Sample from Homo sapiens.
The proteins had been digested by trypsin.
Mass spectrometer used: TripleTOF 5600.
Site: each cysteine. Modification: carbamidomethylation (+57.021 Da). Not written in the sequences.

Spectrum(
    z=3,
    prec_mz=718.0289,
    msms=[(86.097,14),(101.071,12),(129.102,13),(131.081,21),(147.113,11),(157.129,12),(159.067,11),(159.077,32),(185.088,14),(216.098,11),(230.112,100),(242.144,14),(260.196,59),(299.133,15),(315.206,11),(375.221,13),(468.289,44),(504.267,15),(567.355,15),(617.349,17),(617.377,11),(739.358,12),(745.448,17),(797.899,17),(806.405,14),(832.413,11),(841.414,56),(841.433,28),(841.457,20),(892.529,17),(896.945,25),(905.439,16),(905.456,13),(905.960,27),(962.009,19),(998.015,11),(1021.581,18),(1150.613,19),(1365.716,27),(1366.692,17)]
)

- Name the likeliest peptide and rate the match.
  SAALQSTQSQEEFKLEDLK
P(correct): 99%
Next best: none in contention

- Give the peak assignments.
  L/I immonium: 86.097
Q immonium: 101.071
y1-H2O: 129.102
a2: 131.081
y1: 147.113
b2: 159.077
internal QS: 216.098
b3: 230.112
y2: 260.196
y3: 375.221
y4: 504.267
y5: 617.349
y6: 745.448
y13++: 797.899
y14-H2O++: 832.413
y14++: 841.414
y7: 892.529
y15-NH3++: 896.945
y15++: 905.439
y9: 1150.613
y11: 1365.716

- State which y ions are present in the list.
  y1, y2, y3, y4, y5, y6, y7, y9, y11, y13, y14 and y15.

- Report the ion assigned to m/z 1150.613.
  m/z 1150.613 is due to y9, that is, the last 9 residues (EEFKLEDLK), charge 1+.